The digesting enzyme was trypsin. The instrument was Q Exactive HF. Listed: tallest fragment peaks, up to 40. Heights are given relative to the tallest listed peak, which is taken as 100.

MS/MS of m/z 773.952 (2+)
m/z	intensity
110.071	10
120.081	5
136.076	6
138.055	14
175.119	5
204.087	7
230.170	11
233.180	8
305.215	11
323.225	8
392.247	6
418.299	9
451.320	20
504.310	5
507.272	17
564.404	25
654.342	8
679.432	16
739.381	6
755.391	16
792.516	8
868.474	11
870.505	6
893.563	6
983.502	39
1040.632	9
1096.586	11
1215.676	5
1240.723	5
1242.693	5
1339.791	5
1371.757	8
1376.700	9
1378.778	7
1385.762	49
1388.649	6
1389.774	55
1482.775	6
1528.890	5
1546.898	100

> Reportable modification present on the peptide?
Yes, specifically a TMTpro tag on the N-terminus and a TMTpro tag on K8.

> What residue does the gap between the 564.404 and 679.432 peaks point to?
The two peaks differ by 115.028; this matches aspartate (D), residue mass 115.027.

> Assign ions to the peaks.
120.081,immonium F
305.215,intact tag
392.247,b1
451.320,y1
507.272,b2
564.404,y2
654.342,b3
679.432,y3
755.391,b4
792.516,y4
868.474,b5
893.563,y5
983.502,b6
1040.632,y6
1096.586,b7
1546.898,prec

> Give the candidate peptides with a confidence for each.
[TMTpro]-SDFTIDLK[TMTpro]
Match probability: 99%

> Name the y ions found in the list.
y1, y2, y3, y4, y5 and y6.

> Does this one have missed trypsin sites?
No missed cleavages.